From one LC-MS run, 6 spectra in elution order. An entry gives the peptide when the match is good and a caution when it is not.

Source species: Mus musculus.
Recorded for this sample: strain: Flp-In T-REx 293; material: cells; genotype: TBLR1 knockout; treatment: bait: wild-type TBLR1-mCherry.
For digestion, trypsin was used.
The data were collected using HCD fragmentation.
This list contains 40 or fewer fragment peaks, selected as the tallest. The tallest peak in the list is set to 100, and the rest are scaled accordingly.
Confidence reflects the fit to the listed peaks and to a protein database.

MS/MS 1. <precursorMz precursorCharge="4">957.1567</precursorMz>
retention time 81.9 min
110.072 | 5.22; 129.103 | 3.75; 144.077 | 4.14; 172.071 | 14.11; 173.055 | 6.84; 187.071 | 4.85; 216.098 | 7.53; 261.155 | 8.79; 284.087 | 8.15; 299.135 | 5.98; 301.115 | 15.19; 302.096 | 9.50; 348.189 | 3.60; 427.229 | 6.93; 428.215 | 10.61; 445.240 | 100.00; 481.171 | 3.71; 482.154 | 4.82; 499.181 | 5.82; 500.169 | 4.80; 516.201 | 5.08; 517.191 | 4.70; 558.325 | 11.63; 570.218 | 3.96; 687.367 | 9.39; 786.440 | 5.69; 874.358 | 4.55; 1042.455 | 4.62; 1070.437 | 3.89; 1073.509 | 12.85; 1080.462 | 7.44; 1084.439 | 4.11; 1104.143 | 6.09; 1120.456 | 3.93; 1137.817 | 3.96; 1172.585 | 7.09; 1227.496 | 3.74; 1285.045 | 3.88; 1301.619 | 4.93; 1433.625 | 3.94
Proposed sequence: N(deam)GENTANGEENGAHTIANNHTDMMEVDGDVEIPSNK - 0.55; or NGENTANGEEN(deam)GAHTIANNHTDMMEVDGDVEIPSNK - 0.10; or NGENTAN(deam)GEENGAHTIANNHTDMMEVDGDVEIPSNK - 0.10
Annotated peaks (top candidate):
110.072 | 5.22 H immonium; 129.103 | 3.75 y1-H2O; 144.077 | 4.14 NG-CO internal; 172.071 | 14.11 NG internal; 173.055 | 6.84 b2; 187.071 | 4.85 GE internal; 216.098 | 7.53 NT internal; 261.155 | 8.79 y2; 284.087 | 8.15 b3-H2O; 299.135 | 5.98 PSN internal; 301.115 | 15.19 GEN internal; 302.096 | 9.50 b3; 348.189 | 3.60 y3; 427.229 | 6.93 y4-H2O; 428.215 | 10.61 y4-NH3; 445.240 | 100.00 y4; 481.171 | 3.71 unknown; 482.154 | 4.82 unknown; 499.181 | 5.82 b5-H2O; 500.169 | 4.80 unknown; 516.201 | 5.08 unknown; 517.191 | 4.70 b5; 558.325 | 11.63 y5; 570.218 | 3.96 b6-H2O; 687.367 | 9.39 y6; 786.440 | 5.69 y7; 874.358 | 4.55 unknown; 1042.455 | 4.62 unknown; 1070.437 | 3.89 unknown; 1073.509 | 12.85 y10; 1080.462 | 7.44 unknown; 1084.439 | 4.11 unknown; 1104.143 | 6.09 unknown; 1120.456 | 3.93 unknown; 1137.817 | 3.96 unknown; 1172.585 | 7.09 y11; 1227.496 | 3.74 unknown; 1285.045 | 3.88 unknown; 1301.619 | 4.93 y12; 1433.625 | 3.94 unknown

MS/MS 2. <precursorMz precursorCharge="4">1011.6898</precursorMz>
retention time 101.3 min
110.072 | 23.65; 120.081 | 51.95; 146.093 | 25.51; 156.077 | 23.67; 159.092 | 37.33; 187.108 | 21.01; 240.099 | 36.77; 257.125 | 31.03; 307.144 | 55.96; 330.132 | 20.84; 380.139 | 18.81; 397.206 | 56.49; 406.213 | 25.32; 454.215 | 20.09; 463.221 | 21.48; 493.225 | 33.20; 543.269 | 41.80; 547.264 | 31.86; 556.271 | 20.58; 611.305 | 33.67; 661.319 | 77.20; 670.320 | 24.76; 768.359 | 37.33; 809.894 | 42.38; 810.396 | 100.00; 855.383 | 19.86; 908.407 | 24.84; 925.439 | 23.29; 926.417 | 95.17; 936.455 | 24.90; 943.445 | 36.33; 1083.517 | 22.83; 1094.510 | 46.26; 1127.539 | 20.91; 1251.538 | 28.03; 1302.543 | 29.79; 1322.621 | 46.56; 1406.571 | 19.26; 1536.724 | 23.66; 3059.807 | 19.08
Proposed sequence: QQFPFHSAPALDVDWQN(deam)NTTFASC(cam)STDMC(cam)IHVC(cam)R as its M+2 isotope - 0.25; or QQFPFHSAPALDVDWQNN(deam)TTFASC(cam)STDMC(cam)IHVC(cam)R as its M+2 isotope - 0.25; or QQFPFHSAPALDVDWQ(deam)NNTTFASC(cam)STDMC(cam)IHVC(cam)R as its M+2 isotope - 0.05
Annotated peaks (top candidate):
110.072 | 23.65 H immonium; 120.081 | 51.95 F immonium; 146.093 | 25.51 unknown; 156.077 | 23.67 unknown; 159.092 | 37.33 W immonium; 187.108 | 21.01 unknown; 240.099 | 36.77 b2-NH3; 257.125 | 31.03 b2; 307.144 | 55.96 unknown; 330.132 | 20.84 DVD internal; 380.139 | 18.81 unknown; 397.206 | 56.49 PALD internal; 406.213 | 25.32 unknown; 454.215 | 20.09 unknown; 463.221 | 21.48 b8-H2O²⁺; 493.225 | 33.20 unknown; 543.269 | 41.80 unknown; 547.264 | 31.86 b10-H2O²⁺; 556.271 | 20.58 b10²⁺; 611.305 | 33.67 PALDVD internal; 661.319 | 77.20 b12-H2O²⁺; 670.320 | 24.76 b12²⁺; 768.359 | 37.33 unknown; 809.894 | 42.38 unknown; 810.396 | 100.00 unknown; 855.383 | 19.86 b7-NH3; 908.407 | 24.84 unknown; 925.439 | 23.29 b8-H2O; 926.417 | 95.17 b8-NH3; 936.455 | 24.90 unknown; 943.445 | 36.33 b8; 1083.517 | 22.83 unknown; 1094.510 | 46.26 b10-NH3; 1127.539 | 20.91 unknown; 1251.538 | 28.03 unknown; 1302.543 | 29.79 unknown; 1322.621 | 46.56 b12-NH3; 1406.571 | 19.26 unknown; 1536.724 | 23.66 b14-NH3; 3059.807 | 19.08 unknown

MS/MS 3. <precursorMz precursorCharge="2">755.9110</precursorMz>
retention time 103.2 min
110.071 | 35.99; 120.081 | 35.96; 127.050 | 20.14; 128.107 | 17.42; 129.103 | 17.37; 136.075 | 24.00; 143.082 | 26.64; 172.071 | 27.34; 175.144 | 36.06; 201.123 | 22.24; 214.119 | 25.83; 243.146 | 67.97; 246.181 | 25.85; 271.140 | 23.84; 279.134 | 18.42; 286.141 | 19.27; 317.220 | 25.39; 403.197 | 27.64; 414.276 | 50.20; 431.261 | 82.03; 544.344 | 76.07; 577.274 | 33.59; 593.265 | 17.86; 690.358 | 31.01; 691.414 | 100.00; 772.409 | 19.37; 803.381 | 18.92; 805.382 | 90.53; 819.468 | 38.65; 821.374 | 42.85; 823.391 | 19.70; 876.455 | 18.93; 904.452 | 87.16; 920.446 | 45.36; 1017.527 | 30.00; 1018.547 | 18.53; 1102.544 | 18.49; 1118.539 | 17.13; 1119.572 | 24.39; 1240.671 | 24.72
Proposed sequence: no confident match

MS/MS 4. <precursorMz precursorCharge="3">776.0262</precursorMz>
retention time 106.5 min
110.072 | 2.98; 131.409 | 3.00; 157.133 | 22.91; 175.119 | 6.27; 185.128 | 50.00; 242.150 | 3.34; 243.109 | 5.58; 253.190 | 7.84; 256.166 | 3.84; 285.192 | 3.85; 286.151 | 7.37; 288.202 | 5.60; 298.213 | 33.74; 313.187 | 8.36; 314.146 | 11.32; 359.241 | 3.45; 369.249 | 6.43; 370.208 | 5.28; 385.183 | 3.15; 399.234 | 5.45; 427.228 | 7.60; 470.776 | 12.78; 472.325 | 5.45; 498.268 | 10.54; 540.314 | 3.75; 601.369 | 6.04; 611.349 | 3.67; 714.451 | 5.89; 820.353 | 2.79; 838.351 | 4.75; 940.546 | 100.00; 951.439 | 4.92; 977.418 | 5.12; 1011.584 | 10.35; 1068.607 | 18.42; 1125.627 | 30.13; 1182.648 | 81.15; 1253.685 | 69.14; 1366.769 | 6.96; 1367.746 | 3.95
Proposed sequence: (+26)-SEHEISEIIDGLSEQENNEK - 0.30
Annotated peaks:
110.072 | 2.98 H immonium; 131.409 | 3.00 unknown; 157.133 | 22.91 unknown; 175.119 | 6.27 unknown; 185.128 | 50.00 unknown; 242.150 | 3.34 unknown; 243.109 | 5.58 unknown; 253.190 | 7.84 unknown; 256.166 | 3.84 unknown; 285.192 | 3.85 unknown; 286.151 | 7.37 unknown; 288.202 | 5.60 unknown; 298.213 | 33.74 unknown; 313.187 | 8.36 unknown; 314.146 | 11.32 unknown; 359.241 | 3.45 unknown; 369.249 | 6.43 unknown; 370.208 | 5.28 unknown; 385.183 | 3.15 unknown; 399.234 | 5.45 unknown; 427.228 | 7.60 unknown; 470.776 | 12.78 unknown; 472.325 | 5.45 unknown; 498.268 | 10.54 unknown; 540.314 | 3.75 unknown; 601.369 | 6.04 unknown; 611.349 | 3.67 unknown; 714.451 | 5.89 unknown; 820.353 | 2.79 b7-H2O; 838.351 | 4.75 b7; 940.546 | 100.00 unknown; 951.439 | 4.92 b8; 977.418 | 5.12 y8; 1011.584 | 10.35 unknown; 1068.607 | 18.42 unknown; 1125.627 | 30.13 unknown; 1182.648 | 81.15 unknown; 1253.685 | 69.14 unknown; 1366.769 | 6.96 unknown; 1367.746 | 3.95 unknown

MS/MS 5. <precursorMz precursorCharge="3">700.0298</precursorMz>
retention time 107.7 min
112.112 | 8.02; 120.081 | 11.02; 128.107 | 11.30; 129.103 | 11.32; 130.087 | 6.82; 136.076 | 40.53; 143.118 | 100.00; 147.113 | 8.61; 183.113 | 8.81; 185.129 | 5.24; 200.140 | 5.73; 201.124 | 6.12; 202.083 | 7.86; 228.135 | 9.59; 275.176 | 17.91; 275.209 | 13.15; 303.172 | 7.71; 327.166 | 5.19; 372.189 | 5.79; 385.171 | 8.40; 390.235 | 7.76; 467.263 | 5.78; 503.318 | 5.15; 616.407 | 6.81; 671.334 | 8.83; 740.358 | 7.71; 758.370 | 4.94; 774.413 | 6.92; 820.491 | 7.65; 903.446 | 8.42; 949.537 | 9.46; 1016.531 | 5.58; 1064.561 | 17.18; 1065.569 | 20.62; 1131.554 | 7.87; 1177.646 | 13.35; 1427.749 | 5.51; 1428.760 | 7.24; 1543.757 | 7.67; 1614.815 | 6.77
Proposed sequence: (cam)-LGGSLADSYLDEGFLLDKK - 0.70
Annotated peaks:
112.112 | 8.02 unknown; 120.081 | 11.02 F immonium; 128.107 | 11.30 unknown; 129.103 | 11.32 y1-H2O; 130.087 | 6.82 y1-NH3; 136.076 | 40.53 Y immonium; 143.118 | 100.00 a1; 147.113 | 8.61 y1; 183.113 | 8.81 SL-H2O internal; 185.129 | 5.24 LA internal; 200.140 | 5.73 a2; 201.124 | 6.12 SL internal; 202.083 | 7.86 GGS internal; 228.135 | 9.59 b2; 275.176 | 17.91 unknown; 275.209 | 13.15 y2; 303.172 | 7.71 unknown; 327.166 | 5.19 unknown; 372.189 | 5.79 b4; 385.171 | 8.40 unknown; 390.235 | 7.76 y3; 467.263 | 5.78 b5-H2O; 503.318 | 5.15 y4; 616.407 | 6.81 y5; 671.334 | 8.83 b7; 740.358 | 7.71 b8-H2O; 758.370 | 4.94 b8; 774.413 | 6.92 unknown; 820.491 | 7.65 y7; 903.446 | 8.42 unknown; 949.537 | 9.46 y8; 1016.531 | 5.58 unknown; 1064.561 | 17.18 y9; 1065.569 | 20.62 y9 13C; 1131.554 | 7.87 unknown; 1177.646 | 13.35 y10; 1427.749 | 5.51 y12; 1428.760 | 7.24 y12 13C; 1543.757 | 7.67 unknown; 1614.815 | 6.77 unknown

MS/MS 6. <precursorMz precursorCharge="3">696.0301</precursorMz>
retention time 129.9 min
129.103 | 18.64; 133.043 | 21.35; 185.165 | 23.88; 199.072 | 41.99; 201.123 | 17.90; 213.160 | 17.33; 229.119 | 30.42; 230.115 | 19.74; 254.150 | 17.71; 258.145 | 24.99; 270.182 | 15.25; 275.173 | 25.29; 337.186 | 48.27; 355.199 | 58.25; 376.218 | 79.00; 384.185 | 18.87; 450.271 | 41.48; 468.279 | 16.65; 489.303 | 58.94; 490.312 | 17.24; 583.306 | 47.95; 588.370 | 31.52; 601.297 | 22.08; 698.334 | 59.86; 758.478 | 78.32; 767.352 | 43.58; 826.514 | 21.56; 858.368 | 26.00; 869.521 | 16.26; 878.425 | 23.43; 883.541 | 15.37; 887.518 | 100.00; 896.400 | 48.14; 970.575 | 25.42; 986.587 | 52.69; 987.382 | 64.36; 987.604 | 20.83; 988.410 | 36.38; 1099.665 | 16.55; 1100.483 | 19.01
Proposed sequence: (+26)-LGGTIDDC(cam)ELVEGLVLTQK - 0.90
Annotated peaks:
129.103 | 18.64 y1-H2O; 133.043 | 21.35 C(cam) immonium; 185.165 | 23.88 LV-CO internal; 199.072 | 41.99 unknown; 201.123 | 17.90 ID-CO internal; 213.160 | 17.33 LV internal; 229.119 | 30.42 ID internal; 230.115 | 19.74 TQ internal; 254.150 | 17.71 b3; 258.145 | 24.99 y2-NH3; 270.182 | 15.25 GLV internal; 275.173 | 25.29 y2; 337.186 | 48.27 b4-H2O; 355.199 | 58.25 b4; 376.218 | 79.00 y3; 384.185 | 18.87 unknown; 450.271 | 41.48 b5-H2O; 468.279 | 16.65 b5; 489.303 | 58.94 y4; 490.312 | 17.24 unknown; 583.306 | 47.95 b6; 588.370 | 31.52 y5; 601.297 | 22.08 unknown; 698.334 | 59.86 b7; 758.478 | 78.32 y7; 767.352 | 43.58 unknown; 826.514 | 21.56 unknown; 858.368 | 26.00 b8; 869.521 | 16.26 y8-H2O; 878.425 | 23.43 unknown; 883.541 | 15.37 unknown; 887.518 | 100.00 y8; 896.400 | 48.14 unknown; 970.575 | 25.42 unknown; 986.587 | 52.69 y9; 987.382 | 64.36 unknown; 987.604 | 20.83 unknown; 988.410 | 36.38 unknown; 1099.665 | 16.55 y10; 1100.483 | 19.01 b10